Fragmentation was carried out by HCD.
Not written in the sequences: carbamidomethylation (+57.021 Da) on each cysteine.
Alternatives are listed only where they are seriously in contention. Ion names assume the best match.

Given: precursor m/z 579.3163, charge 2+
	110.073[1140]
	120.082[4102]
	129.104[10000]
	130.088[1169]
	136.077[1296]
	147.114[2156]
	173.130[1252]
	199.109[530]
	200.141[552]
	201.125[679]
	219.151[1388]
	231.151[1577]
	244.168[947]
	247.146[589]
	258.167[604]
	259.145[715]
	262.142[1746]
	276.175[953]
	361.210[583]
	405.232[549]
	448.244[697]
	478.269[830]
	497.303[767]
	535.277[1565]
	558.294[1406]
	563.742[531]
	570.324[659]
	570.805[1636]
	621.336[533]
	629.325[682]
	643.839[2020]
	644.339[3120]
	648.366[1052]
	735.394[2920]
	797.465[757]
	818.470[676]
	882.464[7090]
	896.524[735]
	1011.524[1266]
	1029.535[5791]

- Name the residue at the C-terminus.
  Residue: lysine (K).

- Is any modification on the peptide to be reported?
  The answer is no.

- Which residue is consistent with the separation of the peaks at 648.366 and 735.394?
  gap=87.028; residue=serine (S); residue mass=87.032

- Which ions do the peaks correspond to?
  y1 (147.114), y2 (262.142), y3 (361.210), y4 (448.244), y5 (535.277), y6 (648.366), y7 (735.394), y8 (882.464), y9 (1029.535), b2 (276.175), b9 (1011.524), y1-H2O (129.104), y1-NH3 (130.088), b2-NH3 (259.145), b3-H2O (405.232), precursor-NH3++ (570.805), int SL-CO (173.130), int SL (201.125), imm(F) (120.082)

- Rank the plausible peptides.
  KFFSLSSVDK - 99%

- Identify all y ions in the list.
  y1, y2, y3, y4, y5, y6, y7, y8 and y9.

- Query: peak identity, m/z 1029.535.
  You are looking at y9 at m/z 1029.535, which corresponds to the last 9 residues (FFSLSSVDK), charge 1+.

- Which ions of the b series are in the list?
  b2 and b9.